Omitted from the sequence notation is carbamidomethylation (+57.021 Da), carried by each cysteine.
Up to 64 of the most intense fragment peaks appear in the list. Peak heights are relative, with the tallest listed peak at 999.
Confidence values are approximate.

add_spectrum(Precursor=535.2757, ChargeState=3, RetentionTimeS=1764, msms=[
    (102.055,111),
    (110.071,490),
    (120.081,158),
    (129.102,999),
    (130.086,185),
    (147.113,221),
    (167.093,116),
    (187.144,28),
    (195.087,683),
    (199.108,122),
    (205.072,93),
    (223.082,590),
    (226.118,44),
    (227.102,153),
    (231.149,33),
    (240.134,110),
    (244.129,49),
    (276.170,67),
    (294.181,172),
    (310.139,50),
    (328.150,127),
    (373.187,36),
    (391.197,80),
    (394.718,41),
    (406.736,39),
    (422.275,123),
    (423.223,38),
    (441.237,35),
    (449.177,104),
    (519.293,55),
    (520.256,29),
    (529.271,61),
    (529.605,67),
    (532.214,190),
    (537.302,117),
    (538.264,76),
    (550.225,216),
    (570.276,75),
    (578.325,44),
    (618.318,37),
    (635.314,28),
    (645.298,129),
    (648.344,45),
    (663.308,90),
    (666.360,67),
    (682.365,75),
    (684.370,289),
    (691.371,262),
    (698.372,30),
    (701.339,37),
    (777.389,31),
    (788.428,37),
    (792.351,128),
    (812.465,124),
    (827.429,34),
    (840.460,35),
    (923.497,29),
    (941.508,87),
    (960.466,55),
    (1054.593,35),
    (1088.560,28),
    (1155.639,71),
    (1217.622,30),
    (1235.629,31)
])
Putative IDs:
#1 (fo)-GHPETLEKFDKFK, probability 0.90
Modified residues: formylation on the N-terminus; Precursor error: +0.7 ppm; Stretches of unproven order: G1-H2, P3-E4
Annotation: 129.10 y1-H2O+, 195.09 a2+, 223.08 b2+, 110.07 imm(H), 684.37 y5+, 691.37 y11++, 147.11 y1+, 550.23 b5+, 532.21 b5-H2O+, 130.09 y1-NH3+, 294.18 y2+, 120.08 imm(F), 227.10 PE internal, 645.30 b6-H2O+, 792.35 b7+, 328.15 PET internal, 812.47 y6+, 422.28 y3+, 199.11 PE-CO internal, 537.30 y4+, 102.06 imm(E), 449.18 b4+, 205.07 b2-H2O+, 663.31 b6+, 941.51 y7+, 391.20 KFD internal, 538.26 FDKF internal, 682.37 y11-H2O++, 570.28 PETLE internal, 1155.64 y9+, 666.36 y5-H2O+, 276.17 y2-H2O+, 529.61 precursor-H2O+++ iso1, 529.27 precursor-H2O+++, 519.29 y4-H2O+, 310.14 PET-H2O internal, 244.13 DK internal, 578.33 y9++, 406.74 y6++, 1054.59 y8+, 698.37 PETLEK internal, 923.50 y7-H2O+, 635.31 a6+

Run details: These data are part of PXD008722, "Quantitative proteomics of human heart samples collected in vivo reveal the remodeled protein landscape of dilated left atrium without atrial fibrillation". The material is from Homo sapiens. Digestion was done with trypsin. Instrument: Q Exactive; fragmentation: HCD.